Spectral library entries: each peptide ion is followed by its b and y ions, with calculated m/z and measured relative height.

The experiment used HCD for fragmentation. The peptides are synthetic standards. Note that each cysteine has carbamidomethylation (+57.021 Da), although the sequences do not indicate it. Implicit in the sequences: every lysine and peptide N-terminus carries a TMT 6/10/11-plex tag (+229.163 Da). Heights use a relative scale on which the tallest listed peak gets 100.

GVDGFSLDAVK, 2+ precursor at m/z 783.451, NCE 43
287.1917	42	b1
376.2757	68	y1
386.2601	21	b2
475.3441	19	y2
501.2870	100	b3
546.3813	59	y3
558.3085	22	b4
661.4082	14	y4
705.3769	18	b5
792.4089	23	b6
861.5243	13	y6
905.4930	7	b7
1020.5200	64	b8
1065.6141	10	y8
1091.5570	18	b9
1190.6255	7	b10

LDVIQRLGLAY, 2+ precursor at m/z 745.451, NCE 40
182.0812	20	y1
253.1183	17	y2
343.2543	26	b1
458.2812	100	b2
477.8003	19	b6^2
557.3496	64	b3
562.8531	18	b8^2
619.3951	17	b9^2
654.9137	7	b10^2
670.4337	71	b4
692.4090	11	y6
798.4922	26	b5
820.4676	11	y7
933.5516	14	y8
954.5934	2	b6
1032.6200	56	y9
1124.6989	4	b8
1147.6470	25	y10

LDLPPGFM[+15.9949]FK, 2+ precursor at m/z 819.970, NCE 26
343.2543	16	b1
376.2757	9	y1
458.2812	98	b2
486.2647	1	y6^2
523.3442	5	y2
534.7911	29	y7^2
571.3653	100	b3
668.4180	13	b4
670.3796	4	y3
817.4479	2	y4
822.4922	2	b6
874.4694	2	y5
969.5607	3	b7
971.5222	12	y6
1068.5750	66	y7
1116.5961	2	b8
1181.6591	25	y8
1263.6646	3	b9
1296.6859	6	y9

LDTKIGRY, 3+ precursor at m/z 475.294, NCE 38
182.0812	11	y1
338.1823	2	y2
343.2543	16	b1
395.2037	8	y3
458.2812	74	b2
458.7970	100	b4^2
483.8003	87	y6^2
508.2878	7	y4
515.3391	36	b5^2
541.3138	19	y7^2
543.8498	45	b6^2
559.3289	8	b3
1081.6204	2	y7

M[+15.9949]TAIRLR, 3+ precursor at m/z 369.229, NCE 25
144.6051	1	y2^2
175.1190	48	y1
222.6557	3	y3^2
279.1977	4	y4^2
288.2030	25	y2
314.7163	100	y5^2
365.2401	28	y6^2
377.2056	7	b1
409.7414	22	b5^2
466.2834	6	b6^2
478.2533	28	b2
549.2904	14	b3
557.3882	3	y4
662.3745	2	b4
729.4730	2	y6

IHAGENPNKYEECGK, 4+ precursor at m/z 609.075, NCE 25
240.6602	6	b2^2
276.1788	6	b3^2
297.1676	10	y3^2
304.6895	11	b4^2
343.2543	2	b1
361.6889	4	y4^2
369.2108	24	b5^2
376.2757	5	y1
426.2323	93	b6^2
433.2972	28	y2
473.9418	30	b9^3
474.7587	9	b7^2
480.3132	19	b2
507.7418	3	y6^2
528.2963	96	b10^3
531.7802	9	b8^2
551.3503	4	b3
566.2958	18	y10^3
571.3104	42	b11^3
593.3278	35	y3
614.3246	34	b12^3
628.3171	1	y12^3
651.9962	11	y13^3
667.6682	15	b13^3
686.3708	19	y7^2
686.6754	2	b14^3
710.4091	8	b9^2
722.3704	33	y4
737.4144	13	b5
743.3922	15	y8^2
791.9186	100	y9^2
848.9401	18	y10^2
851.4573	47	b6
856.4620	10	b11^2
913.4614	4	y11^2
920.9833	9	b12^2
941.9721	6	y12^2
977.4907	1	y13^2
1014.4764	13	y6

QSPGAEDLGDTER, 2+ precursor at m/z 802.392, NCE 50
175.1190	100	y1
304.1616	13	y2
358.2288	68	b1
405.2092	56	y3
445.2608	32	b2
520.2361	4	y4
542.3136	1	b3
577.2576	5	y5
599.3350	20	b4
670.3721	9	b5
690.3417	21	y6
799.4147	3	b6
805.3687	2	y7
914.4417	10	b7
1062.4698	1	y10
1159.5226	1	y11

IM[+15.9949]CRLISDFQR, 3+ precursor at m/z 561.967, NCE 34
175.1190	57	y1
343.2543	14	b1
403.7144	14	b4^2
450.2459	100	y3
490.2897	14	b2
565.2729	7	y4
617.8279	93	b8^2
652.3049	36	y5
691.3621	14	b9^2
755.3914	14	b10^2
765.3890	29	y6
878.4730	14	y7

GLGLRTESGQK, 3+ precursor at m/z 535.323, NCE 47
287.1917	36	b1
363.7448	12	b5^2
376.2757	81	y1
400.2757	45	b2
414.2687	3	b6^2
457.2972	100	b3
478.7899	8	b7^2
504.3343	18	y2
550.8167	4	b9^2
561.3558	31	y3
570.3813	35	b4
602.8460	6	y9^2
614.8460	4	b10^2
648.3878	34	y4
659.3880	3	y10^2
777.4304	14	y5
878.4781	11	y6
1100.6261	3	b9

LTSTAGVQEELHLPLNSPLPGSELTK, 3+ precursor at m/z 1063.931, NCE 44
343.2543	20	b1
376.2757	24	y1
444.3019	11	b2
477.3234	20	y2
531.3340	14	b3
590.4075	13	y3
632.3817	25	b4
703.4188	29	b5
719.4501	4	y4
760.4402	100	b6
806.4821	6	y5
859.5087	51	b7
863.5035	5	y6
916.5276	1	y15^2
960.5563	35	y7
987.5672	24	b8
1073.6404	3	y8
1115.6177	2	b19^2
1116.6099	23	b9
1170.6931	6	y9
1245.6525	36	b10
1257.7252	2	y10
1358.7365	8	b11

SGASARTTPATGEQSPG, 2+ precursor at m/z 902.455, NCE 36
173.0921	94	y2
260.1241	29	y3
317.2022	11	b1
374.2237	4	b2
388.1827	2	y4
445.2608	6	b3
481.2668	4	b8^2
532.2928	5	b4
565.3118	7	b10^2
603.3300	4	b5
615.8356	8	b11^2
644.3464	9	b12^2
708.8677	69	b13^2
772.8970	100	b14^2
816.4130	94	b15^2
860.4788	3	b7
864.9393	4	b16^2
961.5264	7	b8
1129.6163	6	b10
1201.5808	2	y12
1230.6639	3	b11
1287.6854	5	b12
1359.6499	4	y14
1416.7280	17	b13
1430.6870	2	y15
1487.7085	6	y16
1544.7866	5	b14
1631.8186	8	b15

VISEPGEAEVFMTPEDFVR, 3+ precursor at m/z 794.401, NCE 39
175.1190	17	y1
329.2386	12	b1
381.6927	4	y6^2
421.2558	26	y3
442.3227	22	b2
529.3547	11	b3
536.2827	10	y4
658.3973	100	b4
665.3253	3	y5
755.4501	2	b5
762.3781	40	y6
812.4716	18	b6
863.4258	23	y7
941.5141	25	b7
994.4662	20	y8
1012.5513	13	b8
1141.5347	49	y9
1240.6030	10	y10